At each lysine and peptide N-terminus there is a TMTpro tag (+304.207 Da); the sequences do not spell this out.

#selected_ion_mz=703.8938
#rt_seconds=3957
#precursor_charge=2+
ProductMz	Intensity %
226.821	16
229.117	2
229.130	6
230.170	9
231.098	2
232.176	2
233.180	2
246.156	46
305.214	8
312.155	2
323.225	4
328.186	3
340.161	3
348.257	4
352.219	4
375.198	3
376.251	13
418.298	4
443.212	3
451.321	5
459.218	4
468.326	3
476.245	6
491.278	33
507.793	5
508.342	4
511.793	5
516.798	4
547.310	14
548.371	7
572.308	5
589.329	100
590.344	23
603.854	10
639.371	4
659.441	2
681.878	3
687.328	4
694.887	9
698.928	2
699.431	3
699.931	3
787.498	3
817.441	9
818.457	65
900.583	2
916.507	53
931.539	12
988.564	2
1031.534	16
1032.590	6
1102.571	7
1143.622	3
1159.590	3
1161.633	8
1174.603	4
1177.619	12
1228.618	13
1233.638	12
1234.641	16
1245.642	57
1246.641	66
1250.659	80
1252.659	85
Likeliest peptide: ADVLDITEAR, 99%
Theoretical neutral mass: 1405.7737 Da
Error: -0.5 ppm
Matched intensity: 48%
From protein: PilZ domain-containing protein (Bd0760, Q6MPT1)
Fragment assignments: 246.156 y2, 375.198 y3, 476.245 y4, 589.329 y5, 817.441 y7, 916.507 y8, 1031.534 y9, 376.251 b1, 491.278 b2, 590.344 b3, 818.457 b5, 931.539 b6, 1032.590 b7, 1161.633 b8, 229.130 y2-NH3, 459.218 y4-NH3, 572.308 y5-NH3, 687.328 y6-NH3, 1143.622 b8-H2O, 348.257 a1, 694.887 parent-H2O 2+, 229.117 internal LD, 231.098 internal TE, 328.186 internal DVL, 443.212 internal DVLD, 305.214 whole tag

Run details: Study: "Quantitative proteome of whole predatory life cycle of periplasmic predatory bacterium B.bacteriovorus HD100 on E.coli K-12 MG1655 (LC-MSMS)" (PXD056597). The specimen is from Bdellovibrio bacteriovorus HD100. Sample details: strain: HD100 and K-12 MG1655; material: cell pellet; genotype: wild type; medium: Ca/HEPES buffer. Digestion enzyme: trypsin. The mass spectrometer was Orbitrap Fusion Lumos.